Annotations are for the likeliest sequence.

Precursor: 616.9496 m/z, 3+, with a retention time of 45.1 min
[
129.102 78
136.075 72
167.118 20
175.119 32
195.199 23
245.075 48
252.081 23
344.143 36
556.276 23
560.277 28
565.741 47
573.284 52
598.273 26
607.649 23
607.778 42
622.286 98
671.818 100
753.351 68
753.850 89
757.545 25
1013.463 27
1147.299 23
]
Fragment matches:
mz,ion
175.119,y1+
565.741,y9++
622.286,y10++
671.818,y11++
753.351,y12++
245.075,b2+
344.143,b3+
136.075,immonium Y
753.850,y12++ iso1
Candidate peptides:
1. EDVYVLSHDDDRTER	very likely, 90%
Calculated mass: 1847.8286 Da
Cleavages seen: 6 of 14
Measured neutral mass: 1847.827 Da

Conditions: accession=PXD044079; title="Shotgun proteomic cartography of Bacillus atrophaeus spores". Species of origin: Bacillus atrophaeus ATCC 9372. Digest: trypsin. MS instrument: Q Exactive HF.